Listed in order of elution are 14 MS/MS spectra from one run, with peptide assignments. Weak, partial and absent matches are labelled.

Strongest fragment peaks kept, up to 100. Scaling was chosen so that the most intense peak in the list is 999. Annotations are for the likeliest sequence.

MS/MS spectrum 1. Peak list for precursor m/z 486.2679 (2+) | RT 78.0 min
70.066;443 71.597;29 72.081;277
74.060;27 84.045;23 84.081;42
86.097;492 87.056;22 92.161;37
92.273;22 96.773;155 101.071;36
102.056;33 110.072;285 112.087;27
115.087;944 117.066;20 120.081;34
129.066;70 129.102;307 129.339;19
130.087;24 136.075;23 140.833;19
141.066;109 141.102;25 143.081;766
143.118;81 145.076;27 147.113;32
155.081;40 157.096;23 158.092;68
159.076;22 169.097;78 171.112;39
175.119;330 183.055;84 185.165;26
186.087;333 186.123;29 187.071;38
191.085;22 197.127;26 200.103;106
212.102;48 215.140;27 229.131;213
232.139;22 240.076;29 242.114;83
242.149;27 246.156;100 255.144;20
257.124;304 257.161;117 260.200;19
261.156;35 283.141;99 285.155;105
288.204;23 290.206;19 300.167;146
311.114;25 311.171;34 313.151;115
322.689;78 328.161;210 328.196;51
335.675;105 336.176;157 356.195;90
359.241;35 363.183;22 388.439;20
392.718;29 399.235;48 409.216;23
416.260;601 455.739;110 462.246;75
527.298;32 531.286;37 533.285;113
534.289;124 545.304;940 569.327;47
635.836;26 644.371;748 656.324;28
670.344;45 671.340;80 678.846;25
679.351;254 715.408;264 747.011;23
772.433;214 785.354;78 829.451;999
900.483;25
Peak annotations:
ion	m/z
y1 +R	175.119
y2 +L	288.204
y3 +Q	416.260
y4 +D	531.286
y5 +L	644.371
y5++	322.689
y6 +A	715.408
y7 +N	829.451
y8 +A	900.483
b2 +AA	143.081
b3 +N	257.124
b4 +A	328.161
y1-NH3	158.092
y3-NH3	399.235
a2	115.087
a3	229.131
a4	300.167
internal AN	186.087
internal QL	242.149
Q-NH3 immonium	84.045
L/I immonium	86.097
N immonium	87.056
Q immonium	101.071
R-NH3 immonium	112.087
ID: AANALDQLR (confidence 0.99)

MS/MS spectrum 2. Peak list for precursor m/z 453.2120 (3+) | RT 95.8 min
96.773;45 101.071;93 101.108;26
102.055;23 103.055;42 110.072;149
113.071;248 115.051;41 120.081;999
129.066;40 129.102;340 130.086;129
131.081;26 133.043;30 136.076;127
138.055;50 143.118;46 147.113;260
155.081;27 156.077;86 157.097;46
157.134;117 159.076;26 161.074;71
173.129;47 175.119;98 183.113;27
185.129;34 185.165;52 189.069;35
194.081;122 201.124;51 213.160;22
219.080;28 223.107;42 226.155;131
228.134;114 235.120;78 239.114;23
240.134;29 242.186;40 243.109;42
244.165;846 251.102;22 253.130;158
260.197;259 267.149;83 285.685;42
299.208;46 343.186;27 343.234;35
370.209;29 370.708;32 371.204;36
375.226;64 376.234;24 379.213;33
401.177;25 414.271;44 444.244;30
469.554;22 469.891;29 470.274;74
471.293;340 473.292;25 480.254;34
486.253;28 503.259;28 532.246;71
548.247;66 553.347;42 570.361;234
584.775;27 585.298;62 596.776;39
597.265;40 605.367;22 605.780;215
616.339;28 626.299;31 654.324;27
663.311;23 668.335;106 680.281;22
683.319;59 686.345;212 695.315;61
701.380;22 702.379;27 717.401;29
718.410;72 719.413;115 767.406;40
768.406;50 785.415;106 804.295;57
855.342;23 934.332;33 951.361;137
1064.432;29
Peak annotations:
ion	m/z
y1 +K	147.113
y2 +L	260.197
y3 +N(+0.98)	375.226
y5 +C(+57.02)Q	663.311
y8++ +RED	532.246
y9++ +F	605.780
b5	695.315
b6 +C(+57.02)	855.342
y1-H2O	129.102
y1-NH3	130.086
y2-H2O	242.186
y4-NH3	486.253
y9-H2O++	596.776
a2	267.149
internal RED	401.177
internal FRED	548.247
Q immonium	101.071
K immonium	101.108
E immonium	102.055
F immonium	120.081
C(cam) immonium	133.043
ID: FFREDC(+57.02)QN(+0.98)LK (confidence 0.98)

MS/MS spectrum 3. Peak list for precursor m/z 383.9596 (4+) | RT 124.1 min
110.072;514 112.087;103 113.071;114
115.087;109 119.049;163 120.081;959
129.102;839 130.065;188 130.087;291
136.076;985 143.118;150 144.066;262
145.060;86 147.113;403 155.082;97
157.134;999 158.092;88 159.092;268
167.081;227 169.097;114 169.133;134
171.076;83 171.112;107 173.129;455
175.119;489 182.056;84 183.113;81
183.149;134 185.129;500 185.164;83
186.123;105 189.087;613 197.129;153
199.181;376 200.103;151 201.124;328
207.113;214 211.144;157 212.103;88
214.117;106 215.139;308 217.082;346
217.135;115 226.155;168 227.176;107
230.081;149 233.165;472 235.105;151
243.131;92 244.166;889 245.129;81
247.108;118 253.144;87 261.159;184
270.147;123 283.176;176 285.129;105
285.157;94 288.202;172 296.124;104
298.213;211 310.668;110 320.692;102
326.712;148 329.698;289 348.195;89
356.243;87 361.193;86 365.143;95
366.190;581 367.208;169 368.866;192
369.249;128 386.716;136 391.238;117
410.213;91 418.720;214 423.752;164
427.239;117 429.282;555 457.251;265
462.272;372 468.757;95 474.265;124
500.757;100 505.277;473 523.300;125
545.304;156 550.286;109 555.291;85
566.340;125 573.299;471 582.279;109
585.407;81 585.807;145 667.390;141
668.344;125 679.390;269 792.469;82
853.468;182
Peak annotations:
ion	m/z
y1 +K	147.113
y4 +PGK	429.282
y5 +H	566.340
y6 +T	667.390
y7 +W	853.468
y7++	427.239
y7+++	285.157
y8++ +M(+15.99)	500.757
b2 +AL	185.129
b3 +L	298.213
b4 +A	369.249
y1-H2O	129.102
y1-NH3	130.087
y7-NH3++	418.720
y8-CH4SO++	468.757
a2	157.134
internal PGK	283.176
H immonium	110.072
Y immonium	136.076
W immonium	159.092
ID: ALLAYM(+15.99)WTHPGKK at M+1 (confidence 0.99)

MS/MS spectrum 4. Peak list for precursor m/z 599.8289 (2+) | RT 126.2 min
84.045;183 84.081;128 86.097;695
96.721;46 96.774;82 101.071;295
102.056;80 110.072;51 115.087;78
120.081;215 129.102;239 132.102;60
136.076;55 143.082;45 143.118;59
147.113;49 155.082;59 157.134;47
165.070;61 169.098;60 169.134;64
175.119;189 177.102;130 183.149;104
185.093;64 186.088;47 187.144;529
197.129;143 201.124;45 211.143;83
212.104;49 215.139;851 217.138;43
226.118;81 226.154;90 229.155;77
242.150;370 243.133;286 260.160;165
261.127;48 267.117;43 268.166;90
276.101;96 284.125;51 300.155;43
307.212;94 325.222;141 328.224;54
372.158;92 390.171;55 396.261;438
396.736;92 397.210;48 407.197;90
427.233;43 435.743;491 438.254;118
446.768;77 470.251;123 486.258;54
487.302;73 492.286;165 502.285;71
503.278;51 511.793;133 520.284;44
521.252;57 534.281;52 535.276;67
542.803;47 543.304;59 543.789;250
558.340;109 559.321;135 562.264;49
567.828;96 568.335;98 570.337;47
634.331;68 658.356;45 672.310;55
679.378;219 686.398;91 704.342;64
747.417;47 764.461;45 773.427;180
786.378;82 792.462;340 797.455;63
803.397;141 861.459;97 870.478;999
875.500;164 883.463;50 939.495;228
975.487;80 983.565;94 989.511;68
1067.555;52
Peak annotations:
ion	m/z
y1 +L	132.102
y2 +Q	260.160
y3 +M(+15.99)	407.197
y4 +L	520.284
y7 +PGE	803.397
b2 +KP	226.154
b3 +V	325.222
b4 +A	396.261
b7 +PGE	679.378
b8 +L	792.462
b8++	396.736
b9 +M(+15.99)	939.495
b9++	470.251
b10 +Q	1067.555
b10++	534.281
y2-H2O	242.150
y2-NH3	243.133
y3-NH3	390.171
y7-NH3	786.378
b3-H2O	307.212
b9-CH4SO	875.500
a8	764.461
precursor-CH4SO++	567.828
internal APG	226.118
internal PVA	268.166
internal PGE	284.125
internal GEL	300.155
internal PGEL	397.210
E-H2O immonium	84.045
K-NH3 immonium	84.081
L/I immonium	86.097
Q immonium	101.071
E immonium	102.056
ID: KPVAPGELM(+15.99)QL (confidence 0.99)

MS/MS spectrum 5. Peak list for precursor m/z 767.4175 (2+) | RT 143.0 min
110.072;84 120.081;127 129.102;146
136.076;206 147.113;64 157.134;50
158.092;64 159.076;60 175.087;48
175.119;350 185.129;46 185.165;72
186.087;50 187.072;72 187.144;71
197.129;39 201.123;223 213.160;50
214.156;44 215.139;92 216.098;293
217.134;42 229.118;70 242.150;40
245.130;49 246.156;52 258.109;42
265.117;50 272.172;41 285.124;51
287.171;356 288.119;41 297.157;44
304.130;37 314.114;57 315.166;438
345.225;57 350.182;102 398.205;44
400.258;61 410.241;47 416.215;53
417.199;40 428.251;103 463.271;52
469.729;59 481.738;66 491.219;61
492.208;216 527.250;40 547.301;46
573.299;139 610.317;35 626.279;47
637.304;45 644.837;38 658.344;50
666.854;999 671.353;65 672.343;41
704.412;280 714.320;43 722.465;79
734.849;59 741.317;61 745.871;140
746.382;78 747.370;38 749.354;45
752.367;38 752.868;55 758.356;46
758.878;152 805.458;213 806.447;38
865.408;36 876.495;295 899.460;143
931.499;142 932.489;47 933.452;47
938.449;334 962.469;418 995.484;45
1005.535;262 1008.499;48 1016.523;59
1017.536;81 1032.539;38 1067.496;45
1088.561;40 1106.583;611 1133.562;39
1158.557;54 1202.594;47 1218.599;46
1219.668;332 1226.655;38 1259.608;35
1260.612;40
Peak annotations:
ion	m/z
y1 +R	175.119
y2 +A	246.156
y3 +V	345.225
y6 +PYV	704.412
y7 +T	805.458
y8 +A	876.495
y9 +E	1005.535
y10 +T	1106.583
y11 +I	1219.668
b2 +TG	159.076
b3 +G	216.098
b4 +V	315.166
b5 +I	428.251
b7 +TE	658.344
y1-NH3	158.092
b4-H2O	297.157
b5-H2O	410.241
a4	287.171
a5	400.258
Y immonium	136.076
ID: TGGVITEATPYVVAR (confidence 0.99)

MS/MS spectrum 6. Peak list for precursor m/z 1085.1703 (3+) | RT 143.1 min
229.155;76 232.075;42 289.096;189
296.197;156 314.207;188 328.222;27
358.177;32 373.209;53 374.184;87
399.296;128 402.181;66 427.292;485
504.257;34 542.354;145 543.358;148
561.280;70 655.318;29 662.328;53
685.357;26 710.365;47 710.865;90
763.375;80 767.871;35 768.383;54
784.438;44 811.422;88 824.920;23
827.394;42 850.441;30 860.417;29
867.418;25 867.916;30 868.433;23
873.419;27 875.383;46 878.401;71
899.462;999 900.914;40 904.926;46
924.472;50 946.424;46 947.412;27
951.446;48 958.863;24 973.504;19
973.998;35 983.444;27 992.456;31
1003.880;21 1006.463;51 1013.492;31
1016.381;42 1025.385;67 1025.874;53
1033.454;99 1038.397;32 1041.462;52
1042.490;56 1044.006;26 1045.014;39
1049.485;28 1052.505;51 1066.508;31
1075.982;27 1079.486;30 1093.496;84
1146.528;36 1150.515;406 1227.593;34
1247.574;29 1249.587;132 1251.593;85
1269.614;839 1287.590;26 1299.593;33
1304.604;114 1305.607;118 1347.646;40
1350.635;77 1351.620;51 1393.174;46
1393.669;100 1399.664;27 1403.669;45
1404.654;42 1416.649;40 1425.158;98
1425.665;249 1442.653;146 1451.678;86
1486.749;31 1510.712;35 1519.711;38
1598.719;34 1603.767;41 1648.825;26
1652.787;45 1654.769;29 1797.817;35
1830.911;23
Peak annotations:
ion	m/z
y4	504.257
y5 +G	561.280
y6 +T	662.328
y7 +T	763.375
y8 +D	878.401
y9 +Q	1006.463
y10 +S	1093.496
y11 +G	1150.515
y12 +V	1249.587
y13 +T	1350.635
y14 +T	1451.678
y15 +M(+15.99)	1598.719
y17++ +PI	904.926
y27++	1425.158
b2 +AC(+57.02)	232.075
b3 +G	289.096
b4 +L	402.181
b7 +PGV	655.318
b8 +R	811.422
b14	1442.653
b16 +PI	1652.787
y27-NH3++	1416.649
b19-H2O++	992.456
b20-NH3++	1042.490
a4	374.184
internal PIM(+15.99)	358.177
y27++ iso1	1425.665
ID: AC(+57.02)GLPGVRPGTSC(+57.02)EPIM(+15.99)TTVGSQDTTGPMTR at M+3 (confidence 0.99)

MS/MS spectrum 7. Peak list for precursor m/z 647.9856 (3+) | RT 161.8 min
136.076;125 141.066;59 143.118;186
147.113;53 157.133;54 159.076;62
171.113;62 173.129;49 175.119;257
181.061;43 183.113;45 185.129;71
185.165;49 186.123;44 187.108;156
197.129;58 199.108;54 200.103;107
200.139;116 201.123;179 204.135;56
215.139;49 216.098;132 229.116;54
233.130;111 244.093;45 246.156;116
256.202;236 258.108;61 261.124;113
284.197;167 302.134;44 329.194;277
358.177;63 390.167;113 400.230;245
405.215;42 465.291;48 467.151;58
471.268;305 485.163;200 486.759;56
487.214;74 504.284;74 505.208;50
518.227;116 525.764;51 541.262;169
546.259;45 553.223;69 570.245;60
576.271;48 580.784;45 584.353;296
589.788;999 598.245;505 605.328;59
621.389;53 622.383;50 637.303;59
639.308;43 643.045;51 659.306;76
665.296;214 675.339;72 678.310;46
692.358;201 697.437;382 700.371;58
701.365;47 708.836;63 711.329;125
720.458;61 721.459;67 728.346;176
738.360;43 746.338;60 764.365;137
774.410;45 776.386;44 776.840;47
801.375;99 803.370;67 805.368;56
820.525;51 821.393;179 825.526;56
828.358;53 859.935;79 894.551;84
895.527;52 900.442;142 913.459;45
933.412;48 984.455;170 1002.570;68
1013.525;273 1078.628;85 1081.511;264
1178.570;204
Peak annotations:
ion	m/z
y1 +R	175.119
y3 +TE	405.215
y4 +V	504.284
y5 +T	605.328
y6 +S	692.358
y7 +E	821.393
y8 +Y	984.455
y9 +P	1081.511
y9++	541.262
y10 +P	1178.570
y10++	589.788
b2 +M(+15.99)L	261.124
b4 +E(+14.02)N	518.227
b5 +F	665.296
b6 +V	764.365
y6-NH3	675.339
y10-H2O++	580.784
b2-CH4SO	197.129
b6-CH4SO	700.371
a2	233.130
a5	637.303
internal PPY	358.177
internal PYE	390.167
Y immonium	136.076
ID: M(+15.99)LE(+14.02)NFVPPYESTVTER (confidence 0.80)

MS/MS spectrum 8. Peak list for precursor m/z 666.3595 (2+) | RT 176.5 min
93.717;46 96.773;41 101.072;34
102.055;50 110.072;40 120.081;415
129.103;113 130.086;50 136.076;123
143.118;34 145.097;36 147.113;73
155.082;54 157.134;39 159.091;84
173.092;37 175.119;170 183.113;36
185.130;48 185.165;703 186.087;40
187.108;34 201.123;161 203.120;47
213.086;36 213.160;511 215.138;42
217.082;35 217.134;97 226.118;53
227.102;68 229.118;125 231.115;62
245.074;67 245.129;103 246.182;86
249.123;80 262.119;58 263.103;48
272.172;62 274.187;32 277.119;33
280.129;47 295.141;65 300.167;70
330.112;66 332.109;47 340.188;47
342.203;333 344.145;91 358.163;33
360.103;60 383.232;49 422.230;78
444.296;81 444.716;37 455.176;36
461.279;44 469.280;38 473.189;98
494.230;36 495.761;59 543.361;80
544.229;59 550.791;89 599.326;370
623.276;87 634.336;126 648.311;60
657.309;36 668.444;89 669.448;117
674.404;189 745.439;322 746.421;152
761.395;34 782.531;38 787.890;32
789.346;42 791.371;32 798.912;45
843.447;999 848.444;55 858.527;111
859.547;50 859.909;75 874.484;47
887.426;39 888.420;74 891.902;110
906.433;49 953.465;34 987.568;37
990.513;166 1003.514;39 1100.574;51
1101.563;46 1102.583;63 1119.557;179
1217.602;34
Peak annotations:
ion	m/z
y1 +R	175.119
y2 +V	274.187
y4 +AV	444.296
y5 +V	543.361
y6 +M	674.404
y7 +A	745.439
y8 +L	858.527
y9 +E	987.568
y10 +D	1102.583
b2 +LD	229.118
b3 +D	344.145
b4 +E	473.189
b6 +LA	657.309
b8 +MV	887.426
b4-H2O	455.176
a2	201.123
E immonium	102.055
ID: LDDELAMVAVVR at M+1 (confidence 0.99)

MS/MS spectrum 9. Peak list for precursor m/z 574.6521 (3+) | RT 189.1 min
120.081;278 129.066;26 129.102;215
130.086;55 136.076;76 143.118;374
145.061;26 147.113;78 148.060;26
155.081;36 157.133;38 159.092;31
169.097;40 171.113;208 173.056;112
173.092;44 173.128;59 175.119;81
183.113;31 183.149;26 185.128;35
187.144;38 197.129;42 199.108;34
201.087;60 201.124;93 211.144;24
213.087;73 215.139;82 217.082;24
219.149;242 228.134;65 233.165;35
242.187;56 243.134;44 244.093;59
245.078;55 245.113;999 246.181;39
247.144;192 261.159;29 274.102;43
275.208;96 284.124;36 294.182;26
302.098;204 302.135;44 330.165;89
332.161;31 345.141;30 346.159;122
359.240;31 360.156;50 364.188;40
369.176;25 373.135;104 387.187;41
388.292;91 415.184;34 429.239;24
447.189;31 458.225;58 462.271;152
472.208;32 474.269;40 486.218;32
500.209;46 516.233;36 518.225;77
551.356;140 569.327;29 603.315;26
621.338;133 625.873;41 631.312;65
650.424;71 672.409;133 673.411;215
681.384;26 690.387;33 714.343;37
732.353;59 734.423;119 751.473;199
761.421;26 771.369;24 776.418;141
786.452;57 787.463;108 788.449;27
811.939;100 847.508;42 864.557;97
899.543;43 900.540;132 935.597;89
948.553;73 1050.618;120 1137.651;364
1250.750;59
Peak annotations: no assignments
ID: no peptide assigned

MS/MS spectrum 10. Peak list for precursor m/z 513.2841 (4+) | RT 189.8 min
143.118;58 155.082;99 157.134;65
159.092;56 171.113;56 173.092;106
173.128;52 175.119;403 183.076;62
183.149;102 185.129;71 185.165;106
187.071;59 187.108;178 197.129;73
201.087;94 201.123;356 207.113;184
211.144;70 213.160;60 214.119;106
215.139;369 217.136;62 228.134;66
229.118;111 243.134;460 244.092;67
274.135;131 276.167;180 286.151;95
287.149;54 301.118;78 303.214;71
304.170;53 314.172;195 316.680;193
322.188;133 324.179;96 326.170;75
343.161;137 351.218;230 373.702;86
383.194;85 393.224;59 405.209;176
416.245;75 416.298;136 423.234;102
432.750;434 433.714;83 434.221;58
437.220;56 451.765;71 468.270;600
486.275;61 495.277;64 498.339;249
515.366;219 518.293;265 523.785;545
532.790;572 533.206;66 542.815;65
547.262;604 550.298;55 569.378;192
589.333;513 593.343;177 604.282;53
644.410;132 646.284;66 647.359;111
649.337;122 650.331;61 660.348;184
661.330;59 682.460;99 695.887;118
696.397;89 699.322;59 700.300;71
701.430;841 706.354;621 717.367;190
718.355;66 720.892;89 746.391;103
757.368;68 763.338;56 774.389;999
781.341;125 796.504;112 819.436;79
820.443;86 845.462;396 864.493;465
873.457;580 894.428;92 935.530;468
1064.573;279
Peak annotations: no assignments
ID: none found

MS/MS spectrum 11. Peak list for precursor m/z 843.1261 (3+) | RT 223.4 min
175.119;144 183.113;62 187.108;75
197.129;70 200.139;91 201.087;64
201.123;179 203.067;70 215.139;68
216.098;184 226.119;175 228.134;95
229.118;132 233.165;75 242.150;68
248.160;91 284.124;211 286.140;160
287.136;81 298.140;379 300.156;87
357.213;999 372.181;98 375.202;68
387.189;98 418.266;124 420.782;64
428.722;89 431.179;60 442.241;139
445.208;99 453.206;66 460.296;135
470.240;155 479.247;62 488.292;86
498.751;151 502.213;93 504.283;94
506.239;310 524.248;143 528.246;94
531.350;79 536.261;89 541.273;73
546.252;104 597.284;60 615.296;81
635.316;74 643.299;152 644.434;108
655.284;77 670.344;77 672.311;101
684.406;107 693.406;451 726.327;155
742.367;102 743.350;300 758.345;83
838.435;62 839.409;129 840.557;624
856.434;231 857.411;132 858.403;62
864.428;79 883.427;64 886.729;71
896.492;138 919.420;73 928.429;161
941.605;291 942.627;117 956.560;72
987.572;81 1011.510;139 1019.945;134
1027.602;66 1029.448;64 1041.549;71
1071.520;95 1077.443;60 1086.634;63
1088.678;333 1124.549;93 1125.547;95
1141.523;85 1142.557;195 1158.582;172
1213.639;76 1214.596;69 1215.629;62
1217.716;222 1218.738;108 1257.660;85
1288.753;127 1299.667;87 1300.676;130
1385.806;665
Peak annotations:
ion	m/z
y2 +TK	248.160
y4 +GI	418.266
y5 +L	531.350
y6 +L	644.434
y8 +PV	840.557
y8++	420.782
y9 +T	941.605
y10 +F	1088.678
y11 +E	1217.716
y12 +A	1288.753
y13 +P	1385.806
y13++	693.406
b2 +QV	228.134
b4 +NQ	470.240
b5 +A	541.273
b6 +M	672.311
b7 +A	743.350
b8 +I	856.434
b11 +TGG	1071.520
b12 +A	1142.557
y4-NH3++	201.123
y13-H2O++	684.406
b4-NH3	453.206
b5-NH3	524.248
b6-NH3	655.284
b7-NH3	726.327
b8-NH3	839.409
b12-H2O	1124.549
b12-NH3	1125.547
a2	200.139
a4	442.241
internal PV	197.129
internal AE	201.087
internal IT	215.139
internal TGG	216.098
internal GAP	226.119
internal TGGA	287.136
internal PAE	298.140
internal PAEF	445.208
internal PAEFT	546.252
ID: QVNQAMAITGGAPAEFTPVLLGITK (confidence 0.99)

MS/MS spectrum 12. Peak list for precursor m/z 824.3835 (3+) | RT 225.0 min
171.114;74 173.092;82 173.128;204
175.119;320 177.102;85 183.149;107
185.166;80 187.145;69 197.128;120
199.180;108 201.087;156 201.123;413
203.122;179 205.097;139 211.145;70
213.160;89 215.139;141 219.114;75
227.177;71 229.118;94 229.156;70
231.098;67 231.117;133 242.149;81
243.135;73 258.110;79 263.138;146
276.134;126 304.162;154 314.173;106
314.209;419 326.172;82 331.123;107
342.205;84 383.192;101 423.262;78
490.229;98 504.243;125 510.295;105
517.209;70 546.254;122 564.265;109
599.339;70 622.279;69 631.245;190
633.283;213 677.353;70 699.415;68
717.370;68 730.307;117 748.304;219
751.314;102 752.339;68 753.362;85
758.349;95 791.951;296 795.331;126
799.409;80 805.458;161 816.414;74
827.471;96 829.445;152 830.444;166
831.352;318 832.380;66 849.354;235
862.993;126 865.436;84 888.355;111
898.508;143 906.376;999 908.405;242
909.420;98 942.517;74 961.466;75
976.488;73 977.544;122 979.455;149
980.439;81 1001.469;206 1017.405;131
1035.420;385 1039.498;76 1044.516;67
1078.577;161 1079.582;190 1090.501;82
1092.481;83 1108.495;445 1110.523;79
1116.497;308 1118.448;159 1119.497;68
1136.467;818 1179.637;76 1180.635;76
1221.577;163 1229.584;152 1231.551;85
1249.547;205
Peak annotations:
ion	m/z
y1 +R	175.119
y2 +E	304.162
y10	1136.467
y11 +L	1249.547
b2 +VM	231.117
b7	795.331
b8 +L	908.405
b9 +A	979.455
b10 +E	1108.495
b11 +L	1221.577
y10-H2O	1118.448
y11-H2O	1231.551
b10-H2O	1090.501
a2	203.122
internal LAE	314.173
ID: VMEQSGYLAELLAEATDESEER at M+1 (confidence 0.90)

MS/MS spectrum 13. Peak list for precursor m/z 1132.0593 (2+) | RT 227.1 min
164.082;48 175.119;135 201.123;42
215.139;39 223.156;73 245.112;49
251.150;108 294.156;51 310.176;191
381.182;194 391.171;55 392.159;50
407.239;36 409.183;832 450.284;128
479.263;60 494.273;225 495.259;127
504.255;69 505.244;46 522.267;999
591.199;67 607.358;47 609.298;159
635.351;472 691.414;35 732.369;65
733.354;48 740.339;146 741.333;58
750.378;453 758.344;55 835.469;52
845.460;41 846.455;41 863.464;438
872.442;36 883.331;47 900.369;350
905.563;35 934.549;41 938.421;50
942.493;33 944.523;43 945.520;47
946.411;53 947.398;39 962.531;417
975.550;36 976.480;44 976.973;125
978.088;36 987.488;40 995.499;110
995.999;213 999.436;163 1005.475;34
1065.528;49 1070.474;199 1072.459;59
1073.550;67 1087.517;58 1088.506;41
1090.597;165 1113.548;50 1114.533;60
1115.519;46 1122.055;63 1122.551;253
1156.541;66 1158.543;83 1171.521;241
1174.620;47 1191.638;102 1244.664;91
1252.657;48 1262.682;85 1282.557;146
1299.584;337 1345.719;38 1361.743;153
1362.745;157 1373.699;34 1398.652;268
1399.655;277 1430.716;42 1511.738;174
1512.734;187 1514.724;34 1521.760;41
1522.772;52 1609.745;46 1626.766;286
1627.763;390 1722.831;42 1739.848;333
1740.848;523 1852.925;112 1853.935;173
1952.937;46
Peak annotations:
ion	m/z
y2 +YK	310.176
y4 +NA	495.259
y5 +N	609.298
y6 +M	740.339
y7 +C(+57.02)	900.369
y8 +V	999.436
y9 +A	1070.474
y10 +T	1171.521
y11 +Q	1299.584
y12 +V	1398.652
y13 +L	1511.738
y14 +D	1626.766
y15 +I	1739.848
y16 +I	1852.925
y17++ +H	995.499
y19++ +GV	1073.550
b4	409.183
b5 +I	522.267
b6 +I	635.351
b7 +D	750.378
b8 +L	863.464
b9 +V	962.531
b10 +Q	1090.597
b11 +T	1191.638
b12 +A	1262.682
b13 +V	1361.743
b14 +C(+57.02)	1521.760
b18++	976.480
y11-NH3	1282.557
y14-NH3	1609.745
y15-NH3	1722.831
b4-H2O	391.171
b4-NH3	392.159
b5-H2O	504.255
b5-NH3	505.244
b7-H2O	732.369
b7-NH3	733.354
b8-H2O	845.460
b9-H2O	944.523
b11-NH3	1174.620
b12-H2O	1244.664
a5	494.273
a6	607.358
a8	835.469
precursor-H2O++	1122.055
precursor-NH3++	1122.551
internal HI-CO	223.156
internal HI	251.150
internal GVH	294.156
internal GVHI	407.239
internal HIID	479.263
b9-H2O iso1	945.520
b18++ iso1	976.973
y17++ iso1	995.999
b13 iso1	1362.745
y12 iso1	1399.655
y13 iso1	1512.734
b14 iso1	1522.772
y14 iso1	1627.763
y15 iso1	1740.848
y16 iso1	1853.935
ID: N(+0.98)GVHIIDLVQTAVC(+57.02)MNNAYK at M+2 (confidence 0.90)

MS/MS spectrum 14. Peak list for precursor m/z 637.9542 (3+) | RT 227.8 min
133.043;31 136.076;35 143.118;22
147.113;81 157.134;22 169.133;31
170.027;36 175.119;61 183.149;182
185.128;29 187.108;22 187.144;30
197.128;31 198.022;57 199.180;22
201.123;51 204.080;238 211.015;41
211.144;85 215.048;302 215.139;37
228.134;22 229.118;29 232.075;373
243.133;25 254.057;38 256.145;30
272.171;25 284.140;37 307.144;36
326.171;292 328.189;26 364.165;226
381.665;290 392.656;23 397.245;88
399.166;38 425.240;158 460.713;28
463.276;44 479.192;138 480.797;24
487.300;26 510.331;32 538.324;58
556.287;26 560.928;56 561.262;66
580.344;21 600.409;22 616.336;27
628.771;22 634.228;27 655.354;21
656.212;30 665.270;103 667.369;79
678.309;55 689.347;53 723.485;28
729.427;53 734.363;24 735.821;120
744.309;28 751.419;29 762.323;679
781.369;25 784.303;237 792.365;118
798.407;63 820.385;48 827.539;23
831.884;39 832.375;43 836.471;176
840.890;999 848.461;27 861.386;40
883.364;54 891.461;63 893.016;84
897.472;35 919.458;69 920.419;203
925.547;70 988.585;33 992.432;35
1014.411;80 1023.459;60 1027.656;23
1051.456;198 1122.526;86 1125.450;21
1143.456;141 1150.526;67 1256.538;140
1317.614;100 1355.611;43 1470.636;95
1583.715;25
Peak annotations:
ion	m/z
y1 +K	147.113
y2 +C(+57.02)	307.144
y3 +G	364.165
y4 +D	479.192
y5 +W	665.270
y6 +P	762.323
y6++	381.665
y7 +V	861.386
y8 +M	992.432
y9 +E(+21.98)	1143.456
y10 +L	1256.538
y10++	628.771
y11 +V	1355.611
y11++	678.309
y12 +D	1470.636
y12++	735.821
y13 +L	1583.715
y13++	792.365
y14++ +P	840.890
y14+++	560.928
b2 +AC(+57.02)	232.075
b8	920.419
b9 +M	1051.456
b10 +V	1150.526
y6-H2O	744.309
y9-H2O	1125.450
y14-H2O++	831.884
y14-NH3++	832.375
a2	204.080
a9	1023.459
a10	1122.526
internal VP-CO	169.133
internal PL-CO	183.149
internal VP	197.128
internal LD-CO	201.123
internal PL	211.144
internal LD	229.118
internal PW-CO	256.145
internal PW	284.140
internal PLD	326.171
internal LDV	328.189
internal PWD	399.166
internal PLDV	425.240
internal PLDVL	538.324
internal PLDVLE(+21.98)	689.347
C(cam) immonium	133.043
y14+++ iso1	561.262
ID: AC(+57.02)PLDVLEMVPWDGC(+57.02)K + a sodium ion in place of a proton (+21.982 Da) (site open) (confidence 0.90)

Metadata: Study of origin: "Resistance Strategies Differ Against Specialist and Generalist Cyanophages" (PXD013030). Sample conditions: organism: Synechococcus; treatment: cyanophage infection. Peptides were produced with trypsin as the protease. The mass spectrometer used was Q Exactive, with HCD as the fragmentation method.